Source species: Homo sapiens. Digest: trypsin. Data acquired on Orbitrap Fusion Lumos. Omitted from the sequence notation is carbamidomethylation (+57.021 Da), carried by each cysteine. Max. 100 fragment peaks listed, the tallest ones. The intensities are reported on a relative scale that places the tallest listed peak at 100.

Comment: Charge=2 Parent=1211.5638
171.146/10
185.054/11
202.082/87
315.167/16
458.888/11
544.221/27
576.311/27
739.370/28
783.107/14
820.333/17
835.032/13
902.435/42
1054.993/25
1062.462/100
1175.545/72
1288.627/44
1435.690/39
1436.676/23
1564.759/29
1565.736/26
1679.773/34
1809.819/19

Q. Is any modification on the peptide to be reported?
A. Modifications to report: none.

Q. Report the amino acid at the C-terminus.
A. R = arginine.

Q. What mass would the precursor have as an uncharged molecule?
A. Neutral mass: 2421.113 Da; formula: (m/z − 1.00728) × 2.

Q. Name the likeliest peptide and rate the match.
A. SNIPTTEDEFLLCYYSNSLR (confidence 99%)

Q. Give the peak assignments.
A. y_8 = 1062.462, b_2 = 202.082, y_9 = 1175.545, y_10 = 1288.627, y_7 = 902.435, y_11 = 1435.690, y_13 = 1679.773, y_12 = 1564.759, y_6 = 739.370, int PTTED = 544.221, y_5 = 576.311, b_3 = 315.167, b_2-NH3 = 185.054

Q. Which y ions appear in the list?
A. y5, y6, y7, y8, y9, y10, y11, y12 and y13.

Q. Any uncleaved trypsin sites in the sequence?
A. Count: 0.

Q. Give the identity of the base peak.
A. m/z 1062.462 is y_8: the last 8 residues (CYYSNSLR), charge 1+.

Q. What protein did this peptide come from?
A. Inositol polyphosphate 5-phosphatase K (INPP5K, Q9BT40), residues 401 to 420.